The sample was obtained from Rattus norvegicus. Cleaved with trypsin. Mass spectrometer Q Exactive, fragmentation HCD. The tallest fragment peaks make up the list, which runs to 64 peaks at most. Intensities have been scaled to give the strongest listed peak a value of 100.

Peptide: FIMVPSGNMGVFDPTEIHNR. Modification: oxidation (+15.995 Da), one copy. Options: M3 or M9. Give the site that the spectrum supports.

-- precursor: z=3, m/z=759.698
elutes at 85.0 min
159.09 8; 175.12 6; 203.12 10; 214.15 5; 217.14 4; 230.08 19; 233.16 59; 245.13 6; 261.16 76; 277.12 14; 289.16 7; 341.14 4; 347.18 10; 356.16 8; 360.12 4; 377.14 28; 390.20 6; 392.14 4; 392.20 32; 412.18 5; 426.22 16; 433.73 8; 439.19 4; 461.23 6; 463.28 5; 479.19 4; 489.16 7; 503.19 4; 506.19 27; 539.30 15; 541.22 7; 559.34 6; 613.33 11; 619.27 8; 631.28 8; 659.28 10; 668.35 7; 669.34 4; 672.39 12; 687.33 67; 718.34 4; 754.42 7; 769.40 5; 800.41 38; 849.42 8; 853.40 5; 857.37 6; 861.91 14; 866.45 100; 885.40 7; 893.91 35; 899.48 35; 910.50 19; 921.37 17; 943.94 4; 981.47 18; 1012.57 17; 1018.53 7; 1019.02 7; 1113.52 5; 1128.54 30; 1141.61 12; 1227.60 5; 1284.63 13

It is on M9, making the peptide FIMVPSGNM(ox)GVFDPTEIHNR. b3 at 392.20 and y16²⁺ at 893.91 will fit M9 but will not fit M3.

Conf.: 0.99
Peak identities: y1 175.12, internal-IM-CO 217.14, a2 233.16, internal-IM 245.13, b2 261.16, y2 289.16, internal-PSGN 356.16, b3 392.20, y3 426.22, y7²⁺ 433.73, internal-PSGNM(ox) 503.19, y4 539.30, y5 668.35, y6 769.40, y7-NH3 849.42, y16-CH4SO²⁺ 861.91, y7 866.45, y16-NH3²⁺ 885.40, y16²⁺ 893.91, y8 981.47, y9 1128.54, y10 1227.60, y11 1284.63